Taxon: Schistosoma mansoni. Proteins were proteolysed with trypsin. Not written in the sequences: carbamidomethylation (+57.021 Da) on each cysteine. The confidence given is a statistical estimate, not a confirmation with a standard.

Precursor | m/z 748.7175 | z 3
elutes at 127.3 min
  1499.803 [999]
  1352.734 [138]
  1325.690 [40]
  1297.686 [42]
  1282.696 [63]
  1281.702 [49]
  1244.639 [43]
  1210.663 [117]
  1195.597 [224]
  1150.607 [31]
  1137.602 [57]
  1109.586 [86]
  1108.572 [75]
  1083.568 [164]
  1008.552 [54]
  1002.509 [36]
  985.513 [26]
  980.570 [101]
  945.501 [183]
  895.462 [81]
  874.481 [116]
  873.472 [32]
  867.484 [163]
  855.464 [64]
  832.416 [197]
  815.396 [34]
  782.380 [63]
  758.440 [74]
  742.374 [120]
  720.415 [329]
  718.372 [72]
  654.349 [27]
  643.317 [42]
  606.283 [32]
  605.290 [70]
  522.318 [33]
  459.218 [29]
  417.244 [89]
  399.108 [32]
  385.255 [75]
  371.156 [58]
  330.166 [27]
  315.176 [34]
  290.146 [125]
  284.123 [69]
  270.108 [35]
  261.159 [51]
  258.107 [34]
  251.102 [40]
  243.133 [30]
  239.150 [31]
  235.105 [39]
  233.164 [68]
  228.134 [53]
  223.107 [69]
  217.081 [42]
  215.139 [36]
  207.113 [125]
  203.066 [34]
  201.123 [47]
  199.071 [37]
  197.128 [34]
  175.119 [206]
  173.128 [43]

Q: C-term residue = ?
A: Arginine, i.e. R.

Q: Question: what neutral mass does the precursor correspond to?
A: 2243.131 Da, where the mass equals 3 times (m/z − 1.00728).

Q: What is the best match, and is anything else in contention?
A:
- AYQEASEIAATQ[Deamidated]LFPTHPIR, probable, 95%

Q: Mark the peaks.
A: 720.415 -> y6 | 175.119 -> y1 | 867.484 -> y7 | 1352.734 -> y12 | 207.113 -> a2 | 1210.663 -> y10 | 980.570 -> y8 | 385.255 -> y3 | 1282.696 -> y11+i | 1281.702 -> y11 | 235.105 -> b2 | 522.318 -> y4 | 330.166 -> internal SEI